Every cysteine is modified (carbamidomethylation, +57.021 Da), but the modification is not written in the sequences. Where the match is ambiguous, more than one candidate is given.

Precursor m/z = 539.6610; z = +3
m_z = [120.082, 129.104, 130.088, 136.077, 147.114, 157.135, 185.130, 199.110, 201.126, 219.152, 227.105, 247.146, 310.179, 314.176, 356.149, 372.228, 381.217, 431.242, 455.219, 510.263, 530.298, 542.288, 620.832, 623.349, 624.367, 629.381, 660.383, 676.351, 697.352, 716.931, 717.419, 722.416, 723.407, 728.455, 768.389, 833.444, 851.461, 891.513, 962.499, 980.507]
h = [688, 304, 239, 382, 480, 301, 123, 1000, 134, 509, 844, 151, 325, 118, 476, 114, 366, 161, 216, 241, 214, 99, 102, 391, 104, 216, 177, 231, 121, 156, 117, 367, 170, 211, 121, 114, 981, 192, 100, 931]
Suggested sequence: AILGGVDQIHIKPGAK (85%); something unlisted (15%)
Mods: none; Elemental formula: C73H125N21O20; Theoretical neutral mass: 1615.9410 Da; Explained intensity: 17%; Bond coverage: 4 of 15; Protein: rRNA 2'-O-methyltransferase fibrillarin (FBL, P22087); Location: 147-162; Neutral mass: 1615.961 Da; Termini: one end was not made by the enzyme; Residues the ladder does not order: A1-I2, G4-K12, P13-A15
Assignments:
mz,ion
147.114,y1
129.104,y1-H2O
157.135,a2
130.088,y1-NH3
660.383,y13^2
716.931,y14^2
201.126,y2-NH3
185.130,b2
372.228,y4

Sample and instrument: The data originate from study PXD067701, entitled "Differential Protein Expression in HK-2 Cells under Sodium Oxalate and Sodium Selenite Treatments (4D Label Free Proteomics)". The specimen is from Homo sapiens. Sample details: strain: HK-2; material: cells. Proteins were cut into peptides with trypsin. The fragmentation method was HCD, and the measurements were made on Q Exactive.